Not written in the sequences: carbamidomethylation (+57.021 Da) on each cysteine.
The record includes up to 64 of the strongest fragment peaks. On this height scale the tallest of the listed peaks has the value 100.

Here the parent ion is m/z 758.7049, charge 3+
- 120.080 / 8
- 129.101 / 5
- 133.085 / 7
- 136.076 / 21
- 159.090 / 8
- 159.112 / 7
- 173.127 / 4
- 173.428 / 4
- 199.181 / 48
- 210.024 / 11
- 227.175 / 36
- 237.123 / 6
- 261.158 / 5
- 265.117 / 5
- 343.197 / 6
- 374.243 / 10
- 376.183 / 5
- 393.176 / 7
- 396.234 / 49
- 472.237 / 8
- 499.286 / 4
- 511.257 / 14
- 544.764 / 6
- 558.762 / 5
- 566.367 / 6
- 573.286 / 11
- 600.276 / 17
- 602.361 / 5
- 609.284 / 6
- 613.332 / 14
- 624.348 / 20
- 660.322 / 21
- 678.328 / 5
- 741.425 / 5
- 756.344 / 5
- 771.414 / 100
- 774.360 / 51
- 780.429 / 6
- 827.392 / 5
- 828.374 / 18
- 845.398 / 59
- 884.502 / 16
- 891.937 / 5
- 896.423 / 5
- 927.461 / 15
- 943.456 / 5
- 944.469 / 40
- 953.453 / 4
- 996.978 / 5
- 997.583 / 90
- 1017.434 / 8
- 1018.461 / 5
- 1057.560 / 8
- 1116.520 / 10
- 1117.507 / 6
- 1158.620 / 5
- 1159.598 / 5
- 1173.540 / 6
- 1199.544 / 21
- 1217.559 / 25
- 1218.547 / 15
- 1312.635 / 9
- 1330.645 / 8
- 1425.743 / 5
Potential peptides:
#1 YTQVWSHDVTIVANSTEASR(+10.01) 99%
PTMs: a heavy SILAC label on R20 | Chemical formula: C92[13C]6H150N24[15N]4O34 | Monoisotopic mass: 2273.0952 Da | Intensity explained: 42% | Backbone bonds with an ion: 14 of 19 | Precursor neutral mass: 2273.093 Da
Fragment matches:
- 120.080 / 8 = n/a
- 129.101 / 5 = n/a
- 133.085 / 7 = n/a
- 136.076 / 21 = imm Y
- 159.090 / 8 = imm W
- 159.112 / 7 = n/a
- 173.127 / 4 = n/a
- 173.428 / 4 = n/a
- 199.181 / 48 = n/a
- 210.024 / 11 = n/a
- 227.175 / 36 = n/a
- 237.123 / 6 = a2
- 261.158 / 5 = n/a
- 265.117 / 5 = b2
- 343.197 / 6 = y3
- 374.243 / 10 = n/a
- 376.183 / 5 = n/a
- 393.176 / 7 = b3
- 396.234 / 49 = n/a
- 472.237 / 8 = y4
- 499.286 / 4 = n/a
- 511.257 / 14 = n/a
- 544.764 / 6 = n/a
- 558.762 / 5 = b9^2+
- 566.367 / 6 = n/a
- 573.286 / 11 = y5
- 600.276 / 17 = b10-H2O^2+
- 602.361 / 5 = n/a
- 609.284 / 6 = b10^2+
- 613.332 / 14 = n/a
- 624.348 / 20 = n/a
- 660.322 / 21 = y6
- 678.328 / 5 = b5
- 741.425 / 5 = n/a
- 756.344 / 5 = y7-H2O
- 771.414 / 100 = n/a
- 774.360 / 51 = y7
- 780.429 / 6 = n/a
- 827.392 / 5 = y8-H2O
- 828.374 / 18 = y8-NH3
- 845.398 / 59 = y8
- 884.502 / 16 = n/a
- 891.937 / 5 = y16^2+
- 896.423 / 5 = n/a
- 927.461 / 15 = n/a
- 943.456 / 5 = n/a
- 944.469 / 40 = y9
- 953.453 / 4 = n/a
- 996.978 / 5 = y18-NH3^2+
- 997.583 / 90 = n/a
- 1017.434 / 8 = b8
- 1018.461 / 5 = n/a
- 1057.560 / 8 = y10
- 1116.520 / 10 = b9
- 1117.507 / 6 = n/a
- 1158.620 / 5 = y11
- 1159.598 / 5 = n/a
- 1173.540 / 6 = n/a
- 1199.544 / 21 = b10-H2O
- 1217.559 / 25 = b10
- 1218.547 / 15 = n/a
- 1312.635 / 9 = b11-H2O
- 1330.645 / 8 = b11
- 1425.743 / 5 = n/a

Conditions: The proteins underwent trypsin digestion. Recorded with HCD fragmentation (instrument: Orbitrap Fusion).